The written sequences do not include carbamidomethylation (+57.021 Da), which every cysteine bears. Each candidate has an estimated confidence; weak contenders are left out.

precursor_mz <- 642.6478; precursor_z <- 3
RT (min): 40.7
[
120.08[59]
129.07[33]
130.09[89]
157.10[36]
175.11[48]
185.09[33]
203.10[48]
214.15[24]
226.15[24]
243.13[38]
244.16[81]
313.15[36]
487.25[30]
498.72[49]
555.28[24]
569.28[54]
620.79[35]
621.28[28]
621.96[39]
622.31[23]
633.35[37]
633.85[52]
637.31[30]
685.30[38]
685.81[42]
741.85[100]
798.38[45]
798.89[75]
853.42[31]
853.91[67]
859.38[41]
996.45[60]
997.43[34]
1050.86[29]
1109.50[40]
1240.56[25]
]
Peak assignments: {"244.16": "y2", "487.25": "y4", "859.38": "y7", "996.45": "y8", "498.72": "y8++", "1240.56": "y10", "620.79": "y10++", "685.30": "y11++", "741.85": "y12++", "798.38": "y13++", "203.10": "b2", "130.09": "y1-NH3", "226.15": "y2-H2O", "853.42": "y14-H2O++", "853.91": "y14-NH3++", "185.09": "b2-H2O", "313.15": "b3-H2O", "175.11": "a2", "243.13": "internal-LE", "685.81": "y11++ iso1"}
Candidate: TTQLLEMIHENEENPK
Match confidence: 99%
Next best: none close
Modified residues: none
Share of listed intensity explained: 61%
Precursor neutral mass: 1924.922 Da
Order not fixed by the main ion series: M7-I8, E10-E12, E13-N14, P15-K16

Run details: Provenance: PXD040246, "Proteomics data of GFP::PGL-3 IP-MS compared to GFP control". Species of origin: Caenorhabditis elegans. Experimental condition: material: embryos; treatment: heat stress (26 °C); extract: GFP-Trap immunoprecipitation. The sample was digested using trypsin. The instrument was Orbitrap Exploris 480, and the fragmentation method was HCD.